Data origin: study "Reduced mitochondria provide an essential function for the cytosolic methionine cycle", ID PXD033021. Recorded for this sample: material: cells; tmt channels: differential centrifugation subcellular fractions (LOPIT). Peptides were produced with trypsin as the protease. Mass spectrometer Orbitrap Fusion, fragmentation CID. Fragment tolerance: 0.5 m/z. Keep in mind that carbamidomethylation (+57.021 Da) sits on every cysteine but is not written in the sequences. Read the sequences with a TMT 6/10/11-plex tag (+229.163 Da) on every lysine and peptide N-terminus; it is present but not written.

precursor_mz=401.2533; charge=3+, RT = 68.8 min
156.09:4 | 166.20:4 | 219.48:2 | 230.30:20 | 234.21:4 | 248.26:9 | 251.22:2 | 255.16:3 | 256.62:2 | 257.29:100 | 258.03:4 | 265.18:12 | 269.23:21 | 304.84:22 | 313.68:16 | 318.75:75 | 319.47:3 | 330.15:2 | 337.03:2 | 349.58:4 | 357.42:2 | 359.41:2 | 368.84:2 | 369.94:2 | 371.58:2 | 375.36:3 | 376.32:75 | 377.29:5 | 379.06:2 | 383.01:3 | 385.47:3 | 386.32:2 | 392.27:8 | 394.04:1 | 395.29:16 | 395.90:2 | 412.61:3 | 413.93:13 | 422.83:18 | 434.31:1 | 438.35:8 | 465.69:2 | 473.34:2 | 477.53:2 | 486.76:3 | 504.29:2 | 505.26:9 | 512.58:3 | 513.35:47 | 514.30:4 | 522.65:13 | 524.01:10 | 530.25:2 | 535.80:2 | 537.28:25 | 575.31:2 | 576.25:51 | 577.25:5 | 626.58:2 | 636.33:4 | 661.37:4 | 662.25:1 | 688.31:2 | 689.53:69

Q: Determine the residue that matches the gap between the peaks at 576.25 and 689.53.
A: The step is 113.28; leucine or isoleucine (L/I) has residue mass 113.08 and matches it.

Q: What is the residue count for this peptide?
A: It has 7 residues.

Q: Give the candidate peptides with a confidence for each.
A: FGAALHK [99%]

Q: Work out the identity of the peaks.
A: 257.29 -> y2^2 or y5^3; 313.68 -> y3^2; 376.32 -> y1; 395.29 -> parent-18^3; 413.93 -> b6^2; 505.26 -> b3; 513.35 -> y2; 514.30 -> y2+i; 576.25 -> b4; 577.25 -> b4+i; 626.58 -> y3; 689.53 -> b5

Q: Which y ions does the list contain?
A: y1, y2 and y3.

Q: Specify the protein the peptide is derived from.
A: ubiquitinyl hydrolase 1 (PAPYR_4377, A0ABQ8UNN6), residues 100 to 106.

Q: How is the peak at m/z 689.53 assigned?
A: That peak, m/z 689.53, is b5: the first 5 residues (FGAAL), charge 1+.

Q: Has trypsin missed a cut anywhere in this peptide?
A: Zero.